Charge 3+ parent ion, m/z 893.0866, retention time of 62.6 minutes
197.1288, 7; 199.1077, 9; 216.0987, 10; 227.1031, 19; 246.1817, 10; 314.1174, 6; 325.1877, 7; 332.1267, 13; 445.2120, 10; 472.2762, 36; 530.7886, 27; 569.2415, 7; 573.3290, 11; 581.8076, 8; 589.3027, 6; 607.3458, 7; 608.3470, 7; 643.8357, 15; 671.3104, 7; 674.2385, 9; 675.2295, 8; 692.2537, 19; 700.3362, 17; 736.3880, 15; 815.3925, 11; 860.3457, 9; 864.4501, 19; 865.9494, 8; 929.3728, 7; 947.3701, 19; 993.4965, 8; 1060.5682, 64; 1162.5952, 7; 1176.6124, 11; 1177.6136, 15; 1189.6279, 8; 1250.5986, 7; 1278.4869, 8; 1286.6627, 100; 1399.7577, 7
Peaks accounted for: y2+ at 246.1817, y4+ at 472.2762, y5+ at 573.3290, y6+ at 736.3880, y7+ at 864.4501, y9+ at 1060.5682, y9++ at 530.7886, y10+ at 1189.6279, y11+ at 1286.6627, y11++ at 643.8357, y12+ at 1399.7577, y15++ at 865.9494, y18++ at 993.4965, b2+ at 216.0987, b6+ at 692.2537, b8+ at 860.3457, b9+ at 947.3701, b12+ at 1278.4869, b6-H2O+ at 674.2385, b6-NH3+ at 675.2295, b9-H2O+ at 929.3728, internal-PV at 197.1288, internal-TP at 199.1077, internal-PE at 227.1031, internal-PSM(+15.99)-H2O at 314.1174, internal-PVQ at 325.1877, internal-PSM(+15.99) at 332.1267, internal-PSM(+15.99)L at 445.2120, internal-PVQYT at 589.3027, internal-PSM(+15.99)LPE at 671.3104
Likeliest peptide: TNAEEM(+15.99)PASPSM(+15.99)LPEPVQYTPEVK, 99%
Molecular formula: C115H181N27O42S2 | Theoretical neutral mass: 2676.2299 Da | Precursor error: +3.0 ppm | Bonds covered: 13 of 23 | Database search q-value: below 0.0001 | From protein: Cuticle protein 6 (A0A7M7HEC3) | Protein's organism: Nasonia vitripennis

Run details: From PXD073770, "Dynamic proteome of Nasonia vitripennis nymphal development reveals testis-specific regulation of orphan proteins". In terms of species, the sample is from Nasonia vitripennis. Cleaved with trypsin. Run on Q Exactive HF.